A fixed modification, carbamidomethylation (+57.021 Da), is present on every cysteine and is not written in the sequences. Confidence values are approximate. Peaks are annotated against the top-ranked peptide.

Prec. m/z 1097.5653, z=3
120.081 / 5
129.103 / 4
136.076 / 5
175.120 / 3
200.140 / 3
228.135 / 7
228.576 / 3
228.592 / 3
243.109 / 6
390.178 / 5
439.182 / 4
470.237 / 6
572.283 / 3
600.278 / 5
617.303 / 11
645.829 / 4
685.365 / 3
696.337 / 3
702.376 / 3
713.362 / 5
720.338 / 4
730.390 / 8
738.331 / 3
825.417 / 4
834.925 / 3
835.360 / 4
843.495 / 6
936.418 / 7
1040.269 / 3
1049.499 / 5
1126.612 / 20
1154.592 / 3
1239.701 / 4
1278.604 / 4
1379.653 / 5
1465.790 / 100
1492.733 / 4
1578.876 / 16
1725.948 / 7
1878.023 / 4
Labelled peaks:
  120.081 immonium F
  129.103 y1-H2O
  136.076 immonium Y
  439.182 b4-NH3
  645.829 b12-H2O++
  702.376 b13-H2O++
  720.338 y6
  738.331 b7-NH3
  834.925 b15-NH3++
  835.360 y7
  936.418 y8
  1049.499 y9
  1278.604 y11
  1379.653 y12
  1492.733 y13
Sequence: QPTELDALVFGHLYTILTTQLTN[Deamidated]DELSEK [0.90]
Formula: C147H232N34O51
Calculated monoisotopic mass: 3289.6606 Da
Bond coverage: 7 of 28
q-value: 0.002
Source protein: Metaxin-2 (MTX2, O75431)
Position in protein: 207-235
Residues the ladder does not order: Q1-I16, T19-Q20, D24-K29

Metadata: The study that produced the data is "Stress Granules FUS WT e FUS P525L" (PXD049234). organism=Homo sapiens. Experimental condition: material: stress granule immunoprecipitate; genotype: FUS P525L; treatment: anti-GFP pull-down (GFP-G3BP1); stress: sodium arsenite 0.5 mM. Digestion of the proteins employed trypsin. The mass spectrometer used was Orbitrap Exploris 480, with HCD as the fragmentation method.